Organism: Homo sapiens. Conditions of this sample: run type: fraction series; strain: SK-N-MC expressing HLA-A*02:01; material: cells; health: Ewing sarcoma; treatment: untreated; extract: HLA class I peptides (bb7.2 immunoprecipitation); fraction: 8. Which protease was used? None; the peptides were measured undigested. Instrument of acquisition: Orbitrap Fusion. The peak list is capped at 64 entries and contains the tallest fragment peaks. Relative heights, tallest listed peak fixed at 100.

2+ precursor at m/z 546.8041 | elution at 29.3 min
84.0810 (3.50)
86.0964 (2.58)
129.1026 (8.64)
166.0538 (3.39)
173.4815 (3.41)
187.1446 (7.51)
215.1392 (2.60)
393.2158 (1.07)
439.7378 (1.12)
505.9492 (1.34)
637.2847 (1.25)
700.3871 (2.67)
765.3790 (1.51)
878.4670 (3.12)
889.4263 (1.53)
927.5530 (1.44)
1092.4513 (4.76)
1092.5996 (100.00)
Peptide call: TLLKEDVKM(ox)
Est. probability: 0.99
Alternatives: n/a
Modifications: oxidation on M9
Calculated mass: 1091.5896 Da
Mass error: +3.7 ppm
Share of listed intensity explained: 87%
Bonds covered: 5 of 8
Order not fixed by the main ion series: T1-L2, E5-D6, V7-K8
Annotation: 84.08 = imm. K-NH3; 86.10 = imm. L/I; 166.05 = y1; 187.14 = a2; 215.14 = b2; 393.22 = y3; 439.74 = y7²⁺; 637.28 = y5; 700.39 = b6; 765.38 = y6; 878.47 = y7; 927.55 = b8; 1092.60 = precursor